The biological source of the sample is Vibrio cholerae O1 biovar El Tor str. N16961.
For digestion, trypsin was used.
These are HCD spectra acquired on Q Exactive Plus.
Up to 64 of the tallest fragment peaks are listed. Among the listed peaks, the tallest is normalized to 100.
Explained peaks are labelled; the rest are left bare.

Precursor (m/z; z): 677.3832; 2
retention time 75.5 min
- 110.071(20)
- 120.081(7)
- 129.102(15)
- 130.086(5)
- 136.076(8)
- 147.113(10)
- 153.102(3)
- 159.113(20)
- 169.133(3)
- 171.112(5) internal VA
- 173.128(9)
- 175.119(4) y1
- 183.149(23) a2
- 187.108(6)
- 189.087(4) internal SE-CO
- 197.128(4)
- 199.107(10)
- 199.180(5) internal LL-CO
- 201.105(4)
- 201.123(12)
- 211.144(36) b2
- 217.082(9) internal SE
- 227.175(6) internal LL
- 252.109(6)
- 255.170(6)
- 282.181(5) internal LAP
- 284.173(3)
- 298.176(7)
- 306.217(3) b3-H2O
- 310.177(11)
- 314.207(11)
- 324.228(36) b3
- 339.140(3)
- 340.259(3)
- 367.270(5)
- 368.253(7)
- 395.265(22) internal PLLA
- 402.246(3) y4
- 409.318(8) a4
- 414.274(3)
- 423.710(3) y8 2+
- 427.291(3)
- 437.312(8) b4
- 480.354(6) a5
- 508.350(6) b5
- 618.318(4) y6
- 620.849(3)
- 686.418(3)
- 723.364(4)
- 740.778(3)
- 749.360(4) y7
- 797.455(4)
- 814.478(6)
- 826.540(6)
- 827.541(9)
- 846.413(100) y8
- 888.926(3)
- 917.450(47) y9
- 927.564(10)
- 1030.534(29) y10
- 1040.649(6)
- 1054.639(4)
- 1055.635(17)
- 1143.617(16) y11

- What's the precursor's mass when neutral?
  In daltons, 1352.752, from (m/z − 1.00728) × 2.

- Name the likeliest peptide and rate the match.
  1. LPLLAPMSEVAGR 99%

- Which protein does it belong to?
  Alanine dehydrogenase (VC_1905, Q9KQU3), residues 127 to 139.

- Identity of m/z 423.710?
  The ion y8 2+ accounts for m/z 423.710: the last 8 residues (PMSEVAGR), charge 2+.

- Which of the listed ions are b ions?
  b2, b3, b4 and b5.

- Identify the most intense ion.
  mz=846.413; ion=y8; description=the last 8 residues (PMSEVAGR), charge 1+